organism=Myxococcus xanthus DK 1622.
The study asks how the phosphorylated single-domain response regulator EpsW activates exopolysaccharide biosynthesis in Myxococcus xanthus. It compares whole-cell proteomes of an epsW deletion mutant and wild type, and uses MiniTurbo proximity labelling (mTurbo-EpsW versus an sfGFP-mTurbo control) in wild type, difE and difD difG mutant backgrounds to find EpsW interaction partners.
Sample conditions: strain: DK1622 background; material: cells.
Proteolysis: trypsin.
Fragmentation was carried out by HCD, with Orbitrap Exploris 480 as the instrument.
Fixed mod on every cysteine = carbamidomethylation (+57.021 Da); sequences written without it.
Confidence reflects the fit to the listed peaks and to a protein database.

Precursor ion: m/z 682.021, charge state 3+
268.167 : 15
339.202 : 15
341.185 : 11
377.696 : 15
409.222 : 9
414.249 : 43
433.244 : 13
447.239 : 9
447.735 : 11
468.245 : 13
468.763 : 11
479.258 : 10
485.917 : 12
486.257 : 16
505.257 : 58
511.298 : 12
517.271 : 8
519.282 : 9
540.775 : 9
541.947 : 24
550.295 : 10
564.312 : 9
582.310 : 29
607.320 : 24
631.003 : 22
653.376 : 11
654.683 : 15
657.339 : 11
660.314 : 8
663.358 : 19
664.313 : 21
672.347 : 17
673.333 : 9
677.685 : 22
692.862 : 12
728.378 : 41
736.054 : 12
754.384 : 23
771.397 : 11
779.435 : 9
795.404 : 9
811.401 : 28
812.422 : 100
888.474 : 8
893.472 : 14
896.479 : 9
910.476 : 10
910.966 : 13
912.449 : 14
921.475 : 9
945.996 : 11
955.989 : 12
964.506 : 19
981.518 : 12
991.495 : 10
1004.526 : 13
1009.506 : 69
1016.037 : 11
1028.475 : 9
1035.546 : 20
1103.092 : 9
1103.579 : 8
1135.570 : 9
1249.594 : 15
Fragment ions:
1009.506	y10
505.257	y10(2+)
414.249	y4
811.401	y8
754.384	y7
1035.546	b12
964.506	b11
486.257	b5
377.696	y7(2+)
893.472	b10
912.449	y9
468.245	b5-H2O
341.185	int. AAPT
657.339	y6
771.397	y17-NH3(2+)
479.258	int. PPVGGA
991.495	y10-H2O
540.775	y11(2+)
779.435	b8
921.475	y20-H2O(2+)
Suggested sequence: PSLTSPPVGGAAPTGPQDPAAR [90%]
PTMs: none; Chemical formula: C88H142N26O30; Intensity explained: 37%; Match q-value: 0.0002; From protein: Uncharacterized protein (MXAN_7390, Q1CVS6); Organism: Myxococcus xanthus; Observed mass: 2043.041 Da; Order taken from the database: P1-S5, P6-V8, Q17-D18, P19-R22